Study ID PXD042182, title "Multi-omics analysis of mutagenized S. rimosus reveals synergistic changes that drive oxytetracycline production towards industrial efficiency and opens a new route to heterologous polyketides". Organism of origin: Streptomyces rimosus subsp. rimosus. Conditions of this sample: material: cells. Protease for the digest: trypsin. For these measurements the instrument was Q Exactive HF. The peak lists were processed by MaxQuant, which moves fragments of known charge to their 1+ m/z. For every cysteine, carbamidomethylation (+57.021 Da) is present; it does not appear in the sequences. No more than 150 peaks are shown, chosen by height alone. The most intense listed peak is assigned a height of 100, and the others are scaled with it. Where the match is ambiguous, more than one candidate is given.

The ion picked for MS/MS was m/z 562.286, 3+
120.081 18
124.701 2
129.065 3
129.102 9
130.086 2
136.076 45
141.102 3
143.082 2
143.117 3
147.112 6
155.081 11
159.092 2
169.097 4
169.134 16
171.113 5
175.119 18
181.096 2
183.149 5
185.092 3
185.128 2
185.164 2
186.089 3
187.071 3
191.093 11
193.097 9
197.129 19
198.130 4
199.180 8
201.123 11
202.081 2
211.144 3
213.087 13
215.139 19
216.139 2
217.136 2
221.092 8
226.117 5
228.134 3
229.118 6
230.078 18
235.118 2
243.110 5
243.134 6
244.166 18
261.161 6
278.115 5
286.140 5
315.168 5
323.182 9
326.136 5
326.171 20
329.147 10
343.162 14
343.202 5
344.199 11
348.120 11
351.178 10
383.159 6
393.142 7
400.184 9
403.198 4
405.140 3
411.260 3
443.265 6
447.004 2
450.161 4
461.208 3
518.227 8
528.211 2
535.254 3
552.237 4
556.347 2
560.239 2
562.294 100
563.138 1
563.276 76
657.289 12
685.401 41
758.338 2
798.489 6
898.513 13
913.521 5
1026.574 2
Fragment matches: parent 3+ 562.294, b6 685.401, a2 215.139, imm(F) 120.081, y6 657.289, PVF internal 344.199, y6 2+ 329.147, b7 798.489, b2 243.134, y2 243.110, y5 560.239, y7 758.338
Likeliest peptide: EIPVFVLETPETSHS
Match confidence: secure, 99%
Modified residues: none
Monoisotopic mass: 1683.8356 Da
Explained intensity: 30%
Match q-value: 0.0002
Measured neutral mass: 1683.836 Da
Order not fixed by the main ion series: E1-I2, P3-V6, E11-S13, H14-S15